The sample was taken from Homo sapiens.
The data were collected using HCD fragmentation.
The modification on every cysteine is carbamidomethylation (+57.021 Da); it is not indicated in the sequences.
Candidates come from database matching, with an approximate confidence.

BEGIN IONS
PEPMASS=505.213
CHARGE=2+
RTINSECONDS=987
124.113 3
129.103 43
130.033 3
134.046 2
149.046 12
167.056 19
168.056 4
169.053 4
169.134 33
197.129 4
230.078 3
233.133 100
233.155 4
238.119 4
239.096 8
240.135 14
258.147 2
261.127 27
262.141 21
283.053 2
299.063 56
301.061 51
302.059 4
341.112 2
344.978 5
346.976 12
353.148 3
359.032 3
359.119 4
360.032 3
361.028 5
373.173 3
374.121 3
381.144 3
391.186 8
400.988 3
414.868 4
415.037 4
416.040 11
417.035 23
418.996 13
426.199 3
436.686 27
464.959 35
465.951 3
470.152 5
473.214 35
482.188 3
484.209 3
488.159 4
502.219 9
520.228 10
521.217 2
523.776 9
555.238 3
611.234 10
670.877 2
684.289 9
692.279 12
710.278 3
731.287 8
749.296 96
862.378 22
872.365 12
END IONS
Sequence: M[Oxidation]LGGDEEKD
Probability correct: 0.99
Alternatives: n/a
Mods: oxidation on M1 | Theoretical neutral mass: 1008.4070 Da | Cleavages seen: 7 of 8 | Protein: Complexin-1 (CPLX1, O14810) | Location: 19-27 | Taxon: Homo sapiens | Measured neutral mass: 1008.411 Da | Order taken from the database: G4-D5
Peak labels:
* 233.13 = a2
* 749.30 = y7
* 473.21 = precursor-CH4SO^2+
* 261.13 = b2
* 862.38 = y8
* 262.14 = y2
* 692.28 = y6
* 520.23 = y4
* 684.29 = b7-CH4SO
* 502.22 = y4-H2O
* 731.29 = y7-H2O
* 391.19 = y3
* 359.12 = int(GGDE)
* 197.13 = b2-CH4SO
* 373.17 = y3-H2O
* 374.12 = int(DEE)
* 230.08 = int(GGD)
* 426.20 = b5-CH4SO
* 134.05 = y1